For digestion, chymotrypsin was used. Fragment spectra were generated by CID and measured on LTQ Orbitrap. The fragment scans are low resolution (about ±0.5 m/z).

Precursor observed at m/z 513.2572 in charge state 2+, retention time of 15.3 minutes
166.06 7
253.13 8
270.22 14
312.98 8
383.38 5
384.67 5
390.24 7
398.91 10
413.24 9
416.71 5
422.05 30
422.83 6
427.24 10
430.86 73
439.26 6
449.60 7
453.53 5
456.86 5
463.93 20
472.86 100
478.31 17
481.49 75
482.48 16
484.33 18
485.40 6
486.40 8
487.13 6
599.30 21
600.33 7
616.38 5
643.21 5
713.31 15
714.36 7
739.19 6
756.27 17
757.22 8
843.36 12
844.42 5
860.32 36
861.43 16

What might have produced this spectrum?
1. IRITDNM[+15.9949]F	99%

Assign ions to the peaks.
166.06 (y1) | 312.98 (y2) | 427.24 (y3) | 643.21 (y5) | 756.27 (y6) | 456.86 (y7++) | 270.22 (b2) | 383.38 (b3) | 484.33 (b4) | 599.30 (b5) | 713.31 (b6) | 860.32 (b7) | 430.86 (b7++) | 739.19 (y6-NH3) | 253.13 (b2-NH3) | 843.36 (b7-NH3) | 485.40 (b4 M+1) | 600.33 (b5 M+1) | 714.36 (b6 M+1) | 757.22 (y6 M+1) | 844.42 (b7-NH3 M+1) | 861.43 (b7 M+1)